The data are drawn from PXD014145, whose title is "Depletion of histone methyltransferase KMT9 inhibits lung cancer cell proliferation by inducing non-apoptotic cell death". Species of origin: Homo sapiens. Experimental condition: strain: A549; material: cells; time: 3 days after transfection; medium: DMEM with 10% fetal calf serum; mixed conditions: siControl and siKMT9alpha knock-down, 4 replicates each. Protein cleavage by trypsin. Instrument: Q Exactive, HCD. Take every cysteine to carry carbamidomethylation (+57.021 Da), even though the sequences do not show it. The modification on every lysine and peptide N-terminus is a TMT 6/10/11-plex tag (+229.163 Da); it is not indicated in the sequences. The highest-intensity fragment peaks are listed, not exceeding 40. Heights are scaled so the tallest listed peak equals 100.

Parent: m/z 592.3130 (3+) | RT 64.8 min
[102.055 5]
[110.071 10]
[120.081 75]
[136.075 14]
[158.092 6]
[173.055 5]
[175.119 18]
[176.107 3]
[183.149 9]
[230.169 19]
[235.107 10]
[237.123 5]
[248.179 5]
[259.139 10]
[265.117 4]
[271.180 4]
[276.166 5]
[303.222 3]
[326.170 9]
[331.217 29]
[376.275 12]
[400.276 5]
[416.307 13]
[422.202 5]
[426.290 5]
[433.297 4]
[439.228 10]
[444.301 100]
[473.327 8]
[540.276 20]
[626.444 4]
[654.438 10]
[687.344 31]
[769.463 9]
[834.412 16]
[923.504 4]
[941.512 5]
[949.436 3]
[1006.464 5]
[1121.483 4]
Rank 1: TIPIDGN[+0.9840]FFTYTR [0.99]
Formula: C80[13C]4H124N17[15N]O24
Theoretical neutral mass: 1773.9140 Da
Precursor mass error: +1.8 ppm
Bonds covered: 11 of 12
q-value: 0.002
Protein: Aldehyde dehydrogenase 1A1 (ALDH1A1, P00352)
Position in protein: 144-156
Protein's organism: Homo sapiens
Order not shown by the fragments: P3-I4
Ions assigned: imm. F = 120.08, imm. Y = 136.08, y1-NH3 = 158.09, int. DG = 173.06, y1 = 175.12, intact tag = 230.17, int. TY-CO = 237.12, y2-NH3 = 259.14, int. TY = 265.12, y2 = 276.17, a1 = 303.22, int. PID = 326.17, b1 = 331.22, a2 = 416.31, y3-NH3 = 422.20, b2-H2O = 426.29, y3 = 439.23, b2 = 444.30, y4 = 540.28, a4 = 626.44, b4 = 654.44, y5 = 687.34, b5 = 769.46, y6 = 834.41, b7-H2O = 923.50, b7 = 941.51, y7 = 949.44, y8 = 1006.46, y9 = 1121.48